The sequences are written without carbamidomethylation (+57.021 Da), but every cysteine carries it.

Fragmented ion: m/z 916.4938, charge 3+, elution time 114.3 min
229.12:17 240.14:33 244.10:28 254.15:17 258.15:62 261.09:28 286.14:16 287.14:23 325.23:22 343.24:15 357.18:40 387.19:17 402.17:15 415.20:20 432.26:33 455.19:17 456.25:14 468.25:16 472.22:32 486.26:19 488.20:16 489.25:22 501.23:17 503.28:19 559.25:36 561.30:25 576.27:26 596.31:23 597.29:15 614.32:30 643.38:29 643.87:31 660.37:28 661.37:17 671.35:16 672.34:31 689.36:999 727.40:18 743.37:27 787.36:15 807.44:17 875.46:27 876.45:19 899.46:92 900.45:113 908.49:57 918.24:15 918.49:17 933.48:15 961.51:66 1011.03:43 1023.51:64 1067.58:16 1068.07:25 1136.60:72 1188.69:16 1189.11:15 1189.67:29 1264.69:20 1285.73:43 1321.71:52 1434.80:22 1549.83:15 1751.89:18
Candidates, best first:
* VGTLDQLVGLSDDLGKLDTFVEGVTR (confident, 99%)
Formula: C120H199N31O42
Calculated mass: 2746.4389 Da
From protein: V-type proton ATPase subunit C (692828, Q2F673)
Precursor neutral mass: 2746.460 Da
Order not shown by the fragments: V1-T3, G9-L10, S11-D12, G23-R26
Identified fragments:
* 432.26 = y4
* 561.30 = y5
* 660.37 = y6
* 807.44 = y7
* 908.49 = y8
* 1023.51 = y9
* 1136.60 = y10
* 1264.69 = y11
* 1321.71 = y12
* 661.37 = y12²⁺
* 1434.80 = y13
* 1549.83 = y14
* 1751.89 = y16
* 876.45 = y16²⁺
* 961.51 = y18²⁺
* 1011.03 = y19²⁺
* 1067.58 = y20²⁺
* 1189.11 = y22²⁺
* 258.15 = b3
* 486.26 = b5
* 614.32 = b6
* 727.40 = b7
* 240.14 = b3-H2O
* 468.25 = b5-H2O
* 596.31 = b6-H2O
* 597.29 = b6-NH3
* 286.14 = DLG internal
* 357.18 = LDQ internal
* 387.19 = GTLD internal
* 456.25 = DQLV internal
* 1068.07 = y20²⁺ isotope

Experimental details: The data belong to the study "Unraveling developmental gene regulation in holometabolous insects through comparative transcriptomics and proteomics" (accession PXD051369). The sample was taken from Bombyx mori. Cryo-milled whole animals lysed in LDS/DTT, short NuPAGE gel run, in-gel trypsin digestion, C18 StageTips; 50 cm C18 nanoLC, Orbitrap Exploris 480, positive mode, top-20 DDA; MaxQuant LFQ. The sample: material: whole animal; time: egg, freshly laid (white); stage: egg. Digestion enzyme: trypsin. The mass spectrometer used was Orbitrap Exploris 480, with HCD as the fragmentation method.